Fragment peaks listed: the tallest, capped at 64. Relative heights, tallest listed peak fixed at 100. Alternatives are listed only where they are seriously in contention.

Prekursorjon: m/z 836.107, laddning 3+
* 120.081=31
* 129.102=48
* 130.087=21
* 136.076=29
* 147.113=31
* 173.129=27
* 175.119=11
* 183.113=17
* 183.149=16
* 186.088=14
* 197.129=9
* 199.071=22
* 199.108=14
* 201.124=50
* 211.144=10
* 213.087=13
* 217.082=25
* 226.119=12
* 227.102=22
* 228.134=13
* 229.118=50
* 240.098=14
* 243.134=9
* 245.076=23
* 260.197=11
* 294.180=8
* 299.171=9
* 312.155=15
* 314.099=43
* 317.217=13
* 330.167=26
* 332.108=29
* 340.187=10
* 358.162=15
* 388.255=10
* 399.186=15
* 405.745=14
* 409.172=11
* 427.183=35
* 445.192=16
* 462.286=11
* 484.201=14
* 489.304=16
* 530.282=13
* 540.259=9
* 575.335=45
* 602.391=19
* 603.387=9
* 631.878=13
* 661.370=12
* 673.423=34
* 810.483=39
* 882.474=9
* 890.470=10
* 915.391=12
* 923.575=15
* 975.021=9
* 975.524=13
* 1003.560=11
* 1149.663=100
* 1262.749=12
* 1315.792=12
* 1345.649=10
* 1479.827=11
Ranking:
#1 IN[Deamidated]ESIGQGDLSELPELHALTAGLK, fairly confident, 95%
Formula: C109H180N28O39
Cleavages seen: 16 of 23
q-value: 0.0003
Neutral mass: 2505.299 Da
Order not shown by the fragments: I1-N2, G6-Q7, G8-E12, P14-E15
Peak assignments:
147.113 y1
260.197 y2
317.217 y3
388.255 y4
489.304 y5
602.391 y6
673.423 y7
810.483 y8
405.745 y8^2+
923.575 y9
462.286 y9^2+
1149.663 y11
575.335 y11^2+
1262.749 y12
631.878 y12^2+
882.474 y17^2+
975.021 y19^2+
229.118 b2
358.162 b3
445.192 b4
129.102 y1-H2O
130.087 y1-NH3
427.183 b4-H2O
201.124 a2
330.167 a3
183.149 internal LP-CO
186.088 internal GQ
199.071 internal ES-H2O
199.108 internal PE-CO
211.144 internal LP
217.082 internal ES
227.102 internal PE
243.134 internal EL
245.076 internal N[Deamidated]E
299.171 internal IGQ
314.099 internal N[Deamidated]ES-H2O
332.108 internal N[Deamidated]ES
340.187 internal ELP
661.370 internal PELHAL
975.524 y19^2+ M+1

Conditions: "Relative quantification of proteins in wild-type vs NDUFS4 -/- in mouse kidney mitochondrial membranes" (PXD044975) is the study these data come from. Sample species: Mus musculus. Sample conditions: material: kidney mitochondrial membranes; genotype: wild type; health: healthy; time: age 4-5 weeks. Digest: trypsin. Instrument: Q Exactive HF, HCD.